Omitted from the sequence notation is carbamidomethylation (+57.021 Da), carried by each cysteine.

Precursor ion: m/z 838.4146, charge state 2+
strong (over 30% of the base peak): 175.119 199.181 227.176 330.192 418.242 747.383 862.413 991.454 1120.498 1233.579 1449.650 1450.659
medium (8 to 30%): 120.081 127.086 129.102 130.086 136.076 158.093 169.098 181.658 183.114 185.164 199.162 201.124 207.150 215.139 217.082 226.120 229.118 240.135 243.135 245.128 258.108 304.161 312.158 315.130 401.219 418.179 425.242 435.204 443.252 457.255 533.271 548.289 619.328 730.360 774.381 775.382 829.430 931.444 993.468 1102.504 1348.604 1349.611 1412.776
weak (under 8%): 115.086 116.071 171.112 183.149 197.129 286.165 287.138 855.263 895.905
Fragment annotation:
| m/z | ion |
|---|---|
| 158.093 | y1-NH3+ |
| 175.119 | y1+ |
| 197.129 | int(IT-H2O) |
| 199.181 | a2+ |
| 201.124 | int(DL-CO) |
| 215.139 | int(IT) |
| 217.082 | int(TD) |
| 227.176 | b2+ |
| 229.118 | int(DL) |
| 243.135 | int(LE) |
| 287.138 | y2-NH3+ |
| 304.161 | y2+ |
| 315.130 | int(DQA) |
| 418.179 | y3-NH3+ |
| 425.242 | b4-H2O+ |
| 435.204 | y3+ |
| 443.252 | b4+ |
| 548.289 | y4+ |
| 619.328 | y5+ |
| 730.360 | y6-NH3+ |
| 747.383 | y6+ |
| 862.413 | y7+ |
| 991.454 | y8+ |
| 1120.498 | y9+ |
| 1233.579 | y10+ |
| 1348.604 | y11+ |
| 1349.611 | y11+ isotope |
| 1449.650 | y12+ |
| 1450.659 | y12+ isotope |
Putative peptide: IITDLEEDQALMER 99%
Mods: none | Chemical formula: C70H118N18O27S | Theoretical neutral mass: 1674.8135 Da | Precursor mass error: +0.7 ppm | Cleavages seen: 12 of 13 | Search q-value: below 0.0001 | Taxon: Mycobacterium tuberculosis

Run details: Sample organism: Mycobacterium tuberculosis H37Rv. Proteins were subjected to digestion with trypsin. Instrument used: Orbitrap Eclipse.